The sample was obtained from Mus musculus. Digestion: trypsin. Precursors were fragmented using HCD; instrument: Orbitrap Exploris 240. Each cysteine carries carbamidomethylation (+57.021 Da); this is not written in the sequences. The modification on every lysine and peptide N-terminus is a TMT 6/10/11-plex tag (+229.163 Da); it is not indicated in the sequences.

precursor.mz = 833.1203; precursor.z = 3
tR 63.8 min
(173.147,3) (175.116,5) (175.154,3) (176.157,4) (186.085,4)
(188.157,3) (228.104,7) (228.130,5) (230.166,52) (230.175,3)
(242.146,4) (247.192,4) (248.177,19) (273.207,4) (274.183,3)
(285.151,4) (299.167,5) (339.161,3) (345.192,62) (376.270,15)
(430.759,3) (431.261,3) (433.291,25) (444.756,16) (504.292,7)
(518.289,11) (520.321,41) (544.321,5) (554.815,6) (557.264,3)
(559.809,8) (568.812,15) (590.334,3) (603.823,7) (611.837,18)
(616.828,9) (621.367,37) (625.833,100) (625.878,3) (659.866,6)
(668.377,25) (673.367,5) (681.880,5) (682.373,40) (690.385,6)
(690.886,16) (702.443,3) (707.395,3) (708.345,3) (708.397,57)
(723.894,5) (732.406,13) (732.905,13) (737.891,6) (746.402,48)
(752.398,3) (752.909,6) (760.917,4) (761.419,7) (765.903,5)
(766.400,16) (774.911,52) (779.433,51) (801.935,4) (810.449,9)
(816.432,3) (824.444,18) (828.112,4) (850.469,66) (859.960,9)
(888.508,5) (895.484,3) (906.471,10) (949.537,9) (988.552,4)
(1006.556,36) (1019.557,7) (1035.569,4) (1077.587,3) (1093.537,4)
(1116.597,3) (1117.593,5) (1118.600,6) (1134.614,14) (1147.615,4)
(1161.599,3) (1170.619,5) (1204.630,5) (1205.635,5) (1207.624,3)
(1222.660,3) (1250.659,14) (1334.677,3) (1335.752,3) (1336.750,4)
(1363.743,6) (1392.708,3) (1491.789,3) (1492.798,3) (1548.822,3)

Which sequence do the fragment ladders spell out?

For the precursor at m/z 833.1203 in charge state 3+, the neutral mass is 2496.339 Da.

y ions: C-terminus first, starting mass water plus a proton (19.018):
y1 376.270: +357.252 = K(+229.16)
y2 433.291: +57.021 = G
y3 520.321: +87.030 = S
y4 621.367: +101.046 = T
y5 708.397: +87.030 = S
y6 779.433: +71.036 = A
y7 850.469: +71.036 = A
y8 949.537: +99.068 = V
y9 1006.556: +57.019 = G
y10 1134.614: +128.058 = Q
Between the last y ion and the whole peptide (MH+): 1362.73 = an unread stretch

The b-ion series, read from the N-terminus, with a start of 1.007 (one proton):
b1 345.192: +344.185 = possibly D, after taking off the terminal +229.16
b2 702.443: +357.251 = K(+229.16)
b 888.508: +186.065 = maybe W, or A + D, or E + G; order not shown
b 1035.569: +147.061 = F
b 1250.659: +215.090 = maybe N + T, or Q + S; order not shown
b 1363.743: +113.084 = L/I
b 1491.789: +128.046 = Q
b 1548.822: +57.033 = G

So far the sequence reads [gap 344.185]K[gap 186.065]F[gap 215.090]LQGVAASTSGK, with masses in place of the unread parts. Each L may be isoleucine.

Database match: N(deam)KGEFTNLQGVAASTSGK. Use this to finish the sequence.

(tmt)-N(deam) accounts for the 344.185 gap (calc. 344.190).
GE accounts for the 186.065 gap (calc. 186.064).
TN accounts for the 215.090 gap (calc. 215.091).
Calculated mass 2496.379 Da; observed 2496.339 Da.

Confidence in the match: secure, 99%
Annotated peaks: [(186.085, "int. QG"), (228.130, "int. NL"), (230.166, "tag ion"), (242.146, "int. LQ"), (285.151, "int. QGV"), (299.167, "int. LQG"), (345.192, "b(1)"), (376.270, "y(1)"), (433.291, "y(2)"), (444.756, "b(4)++"), (518.289, "b(5)++"), (520.321, "y(3)"), (544.321, "int. KGE"), (559.809, "b(6)-H2O++"), (568.812, "b(6)++"), (616.828, "b(7)-H2O++"), (621.367, "y(4)"), (625.833, "b(7)++"), (673.367, "b(8)-H2O++"), (682.373, "b(8)++"), (690.385, "y(5)-H2O"), (702.443, "b(2)"), (708.397, "y(5)"), (737.891, "b(9)-NH3++"), (746.402, "b(9)++"), (761.419, "y(6)-H2O"), (765.903, "b(10)-H2O++"), (766.400, "b(10)-NH3++"), (774.911, "b(10)++"), (779.433, "y(6)"), (824.444, "b(11)++"), (850.469, "y(7)"), (859.960, "b(12)++"), (888.508, "b(4)"), (895.484, "b(13)++"), (949.537, "y(8)"), (988.552, "y(9)-H2O"), (1006.556, "y(9)"), (1035.569, "b(5)"), (1116.597, "y(10)-H2O"), (1117.593, "y(10)-NH3"), (1118.600, "b(6)-H2O"), (1134.614, "y(10)"), (1222.660, "a(7)"), (1250.659, "b(7)"), (1335.752, "a(8)"), (1336.750, "a(8) iso1"), (1363.743, "b(8)"), (1491.789, "b(9)"), (1492.798, "b(9) iso1"), (1548.822, "b(10)")]